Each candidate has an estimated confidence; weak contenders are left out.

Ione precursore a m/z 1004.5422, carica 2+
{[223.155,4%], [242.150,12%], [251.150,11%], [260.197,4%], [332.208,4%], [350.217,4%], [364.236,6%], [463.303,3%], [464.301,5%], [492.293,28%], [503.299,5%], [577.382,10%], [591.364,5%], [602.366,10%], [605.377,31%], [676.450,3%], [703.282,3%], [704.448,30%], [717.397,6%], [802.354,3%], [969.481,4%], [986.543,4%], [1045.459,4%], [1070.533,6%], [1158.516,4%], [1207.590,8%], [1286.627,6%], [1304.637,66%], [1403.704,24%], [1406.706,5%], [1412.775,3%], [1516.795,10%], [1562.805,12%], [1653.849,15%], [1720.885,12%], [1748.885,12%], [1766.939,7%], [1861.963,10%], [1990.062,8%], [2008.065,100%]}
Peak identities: int. IH-CO (223.16); b2 (242.15); int. IH (251.15); y2 (260.20); int. HIV (350.22); int. IHI (364.24); int. IHIV (463.30); a4 (464.30); b4 (492.29); y4 (503.30); a5 (577.38); y5 (602.37); b5 (605.38); a6 (676.45); int. PHTHDD (703.28); b6 (704.45); y6 (717.40); y8 (969.48); y9 (1070.53); y10 (1207.59); y11-H2O (1286.63); y11 (1304.64); y12 (1403.70); b12 (1406.71); y13 (1516.80); b14 (1562.81); y14 (1653.85); a15 (1720.89); b15 (1748.89); y15 (1766.94); b16 (1861.96); p (2008.07)
Suggested sequence: LQIHIVPHTHDDVGWLK, probability 99%
Mods: none
Error: +0.4 ppm
Taxon: Nematostella vectensis
Observed mass: 2007.070 Da
Residues the ladder does not order: L1-Q2, H10-D11

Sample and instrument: The sample originates from Nematostella vectensis. Digestion was done with trypsin. Instrument used: Q Exactive. Note that fragments of known charge are reported as if singly charged.